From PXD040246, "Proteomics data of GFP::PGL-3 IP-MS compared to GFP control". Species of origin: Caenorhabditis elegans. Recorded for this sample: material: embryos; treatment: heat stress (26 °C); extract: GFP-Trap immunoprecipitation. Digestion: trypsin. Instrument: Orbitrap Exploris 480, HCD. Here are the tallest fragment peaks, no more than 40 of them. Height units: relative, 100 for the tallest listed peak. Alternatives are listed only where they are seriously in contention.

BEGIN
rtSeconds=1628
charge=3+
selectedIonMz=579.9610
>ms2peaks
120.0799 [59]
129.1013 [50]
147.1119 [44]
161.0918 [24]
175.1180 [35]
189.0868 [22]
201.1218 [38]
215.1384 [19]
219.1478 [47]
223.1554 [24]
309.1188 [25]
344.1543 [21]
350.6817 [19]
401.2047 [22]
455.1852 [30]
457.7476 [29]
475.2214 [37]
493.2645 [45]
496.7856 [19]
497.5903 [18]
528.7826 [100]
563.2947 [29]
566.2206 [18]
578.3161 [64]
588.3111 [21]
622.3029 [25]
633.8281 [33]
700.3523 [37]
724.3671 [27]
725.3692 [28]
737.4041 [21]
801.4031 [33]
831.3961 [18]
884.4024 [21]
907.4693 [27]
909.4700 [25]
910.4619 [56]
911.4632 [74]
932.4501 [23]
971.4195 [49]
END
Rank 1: [-18.0106]-ETNQQVAALTHQM[+15.9949]IR
Estimated confidence: leaning, 70%
Alternatives: -
Measured neutral mass: 1736.861 Da
Fragment matches: [(175.1180, "y1"), (309.1188, "b3-H2O"), (344.1543, "int. TNQ"), (350.6817, "y5 2+"), (401.2047, "y6 2+"), (455.1852, "b4"), (457.7476, "y7 2+"), (493.2645, "y8 2+"), (496.7856, "y9-CH4SO 2+"), (528.7826, "y9 2+"), (563.2947, "y4"), (566.2206, "b5-NH3"), (578.3161, "y10 2+"), (633.8281, "y11-NH3 2+"), (700.3523, "y5"), (737.4041, "y6-CH4SO"), (801.4031, "y6")]